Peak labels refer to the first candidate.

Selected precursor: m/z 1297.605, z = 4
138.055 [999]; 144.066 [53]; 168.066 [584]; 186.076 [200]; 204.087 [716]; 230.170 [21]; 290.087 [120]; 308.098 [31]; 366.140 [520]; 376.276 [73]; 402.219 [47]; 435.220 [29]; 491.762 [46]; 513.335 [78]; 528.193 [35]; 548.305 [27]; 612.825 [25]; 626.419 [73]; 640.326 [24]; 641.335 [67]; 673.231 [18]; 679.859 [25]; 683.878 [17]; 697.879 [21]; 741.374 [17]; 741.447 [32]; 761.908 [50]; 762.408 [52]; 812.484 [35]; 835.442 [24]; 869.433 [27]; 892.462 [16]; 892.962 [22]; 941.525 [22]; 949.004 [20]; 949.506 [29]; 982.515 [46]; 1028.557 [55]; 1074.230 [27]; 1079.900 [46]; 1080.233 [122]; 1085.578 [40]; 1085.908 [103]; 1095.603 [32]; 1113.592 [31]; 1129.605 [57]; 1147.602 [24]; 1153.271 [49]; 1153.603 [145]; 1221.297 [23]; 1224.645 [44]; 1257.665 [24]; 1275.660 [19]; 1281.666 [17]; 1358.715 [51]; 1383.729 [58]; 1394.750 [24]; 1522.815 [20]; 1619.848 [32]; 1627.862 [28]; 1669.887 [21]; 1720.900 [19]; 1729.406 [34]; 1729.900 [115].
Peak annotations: y1 = 376.28, y2 = 513.34, y3 = 626.42, y4 = 741.45, y5 = 812.48, y6 = 941.53, y7 = 1028.56, y8 = 1129.61, y9 = 1257.67, y10 = 1358.72, y10²⁺ = 679.86, b2 = 402.22, b4 = 640.33, b5 = 741.37, b6 = 869.43, b6²⁺ = 435.22, b7 = 982.52, b7²⁺ = 491.76, b8 = 1095.60, b8²⁺ = 548.31, b9 = 1224.65, b9²⁺ = 612.83, b10 = 1281.67, b10²⁺ = 641.34, b11 = 1394.75, b11²⁺ = 697.88, b12 = 1522.82, b12²⁺ = 761.91, b13 = 1669.89, b13²⁺ = 835.44, b14²⁺ = 892.46, b15²⁺ = 949.00, HexNAc fragment = 138.06, HexNAc fragment = 144.07, HexNAc-2H2O = 168.07, HexNAc-H2O = 186.08, HexNAc = 204.09, HexHexNAc = 366.14, Hex2HexNAc = 528.19, Y0³⁺ = 1085.58, Y1³⁺ = 1153.27, Y0²⁺ = 1627.86, Y1²⁺ = 1729.41, intact tag = 230.17, b12²⁺ 13C = 762.41, b14²⁺ 13C = 892.96, b15²⁺ 13C = 949.51, Y0³⁺ 13C = 1085.91, Y1³⁺ 13C = 1153.60, Y1²⁺ 13C = 1729.90
Match: (+229.16)-GDTHTQILEGLQFNLTQTSEADIHK(+229.16), glycosylated (about 1931 Da of glycan, composition uncertain), taking the precursor as the M+2 isotope peak (prob. 90%)

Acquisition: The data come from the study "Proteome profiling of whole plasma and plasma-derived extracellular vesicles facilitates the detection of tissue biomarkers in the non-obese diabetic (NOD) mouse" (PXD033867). Origin (species): Mus musculus. Recorded for this sample: strain: NOD; fraction: HiRIEF fraction 02. The proteins had been digested by trypsin. Spectra were recorded on Q Exactive HF using HCD fragmentation.